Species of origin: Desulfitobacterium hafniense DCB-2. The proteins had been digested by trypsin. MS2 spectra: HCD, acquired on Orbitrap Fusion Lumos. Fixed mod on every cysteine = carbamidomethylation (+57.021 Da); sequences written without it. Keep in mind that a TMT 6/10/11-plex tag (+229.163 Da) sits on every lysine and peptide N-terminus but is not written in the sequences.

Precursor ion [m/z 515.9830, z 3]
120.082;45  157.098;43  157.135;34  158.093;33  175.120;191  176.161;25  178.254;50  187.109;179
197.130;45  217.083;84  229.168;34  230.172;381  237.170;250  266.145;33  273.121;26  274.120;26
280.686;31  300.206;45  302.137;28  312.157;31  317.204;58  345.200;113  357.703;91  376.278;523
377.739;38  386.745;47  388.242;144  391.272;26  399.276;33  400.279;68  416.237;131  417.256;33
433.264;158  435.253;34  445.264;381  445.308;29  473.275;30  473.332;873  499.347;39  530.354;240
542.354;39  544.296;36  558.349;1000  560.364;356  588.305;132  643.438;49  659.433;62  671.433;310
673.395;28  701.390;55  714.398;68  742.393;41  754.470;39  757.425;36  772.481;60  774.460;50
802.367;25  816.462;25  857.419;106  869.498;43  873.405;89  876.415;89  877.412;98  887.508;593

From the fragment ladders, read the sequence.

Precursor: m/z 515.9830; charge: 3+; neutral mass: 1544.927 Da.

Reading from the C-terminal end, the y series starts at water plus a proton (19.018):
y1 376.278: +357.260 = K(+229.16)
y2 473.332: +97.054 = P
y3 560.364: +87.032 = S
y4 659.433: +99.069 = V
y5 774.460: +115.027 = D
Delta mass, final y ion to intact peptide (MH+): 771.47 = a gap of unknown composition

Start at 1.007 (a proton) and follow the b series from the N-terminus:
b1 317.204: +316.197 = S with the terminal +229.16
b2 388.242: +71.038 = A
b3 445.264: +57.022 = G
b4 558.349: +113.085 = L/I
b5 671.433: +113.084 = L/I
b6 772.481: +101.048 = T
b7 887.508: +115.027 = D

The matched sequence, SAGLLTDVSPK, has a theoretical mass of 1544.918 Da. The ladders do not distinguish L from I.

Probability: 99%
Identified fragments:
internal VS	187.109
internal TD	217.083
whole tag	230.172
y(2)++	237.170
y(3)++	280.686
internal DVS	302.137
b(1)	317.204
y(1)	376.278
b(2)	388.242
b(3)	445.264
y(2)	473.332
a(4)	530.354
y(3)-H2O	542.354
b(4)	558.349
y(3)	560.364
a(5)	643.438
y(4)	659.433
b(5)	671.433
b(6)-H2O	754.470
b(6)	772.481
y(5)	774.460
b(7)-H2O	869.498
b(7)	887.508